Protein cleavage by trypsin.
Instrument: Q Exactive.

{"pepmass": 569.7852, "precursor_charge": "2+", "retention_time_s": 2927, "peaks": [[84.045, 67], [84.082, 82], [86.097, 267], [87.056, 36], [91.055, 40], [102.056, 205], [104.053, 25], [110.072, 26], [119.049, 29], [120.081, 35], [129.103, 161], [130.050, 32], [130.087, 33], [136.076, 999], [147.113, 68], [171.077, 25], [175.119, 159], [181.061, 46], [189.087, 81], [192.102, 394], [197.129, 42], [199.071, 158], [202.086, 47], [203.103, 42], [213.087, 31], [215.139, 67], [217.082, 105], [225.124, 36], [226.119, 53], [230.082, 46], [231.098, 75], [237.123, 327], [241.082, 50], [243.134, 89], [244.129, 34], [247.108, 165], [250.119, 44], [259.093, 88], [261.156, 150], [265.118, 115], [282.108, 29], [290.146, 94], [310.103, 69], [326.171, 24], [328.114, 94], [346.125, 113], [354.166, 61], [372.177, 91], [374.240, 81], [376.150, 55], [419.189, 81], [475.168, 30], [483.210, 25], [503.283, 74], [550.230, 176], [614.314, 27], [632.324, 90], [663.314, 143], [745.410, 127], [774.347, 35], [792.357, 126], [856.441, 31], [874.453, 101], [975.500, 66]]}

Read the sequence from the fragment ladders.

At charge 2+, a precursor m/z of 569.7852 gives a neutral mass of 1137.556 Da.

The y series goes from the C-terminus, and its starting value is water plus a proton (19.018):
y1 147.113: +128.095 = K
y2 261.156: +114.043 = N
y3 374.240: +113.084 = L/I
y4 503.283: +129.043 = E
y5 632.324: +129.041 = E
y6 745.410: +113.086 = L/I
y7 874.453: +129.043 = E
y8 975.500: +101.047 = T
From: last y ion; to: whole peptide (MH+); difference: 163.06 = Y

YTELEELNK is the matched peptide, and its calculated mass is 1137.555 Da. Telling L from I takes more than these masses.

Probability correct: 99%
Annotated peaks: 136.076: imm Y | 237.123: a(2) | 86.097: imm L/I | 102.056: imm E | 247.108: b(2)-H2O | 129.103: y(1)-H2O | 261.156: y(2) | 745.410: y(6) | 265.118: b(2) | 874.453: y(7) | 372.177: internal ELE | 632.324: y(5) | 243.134: internal EL | 259.093: internal EE | 84.082: imm K-NH3 | 374.240: y(3) | 231.098: internal TE | 503.283: y(4) | 147.113: y(1) | 84.045: imm E-H2O | 215.139: internal EL-CO | 975.500: y(8) | 354.166: internal ELE-H2O | 376.150: b(3)-H2O | 241.082: internal EE-H2O | 203.103: internal TE-CO | 87.056: imm N | 225.124: internal EL-H2O | 244.129: y(2)-NH3 | 130.087: y(1)-NH3 | 856.441: y(7)-H2O | 213.087: internal TE-H2O | 614.314: y(5)-H2O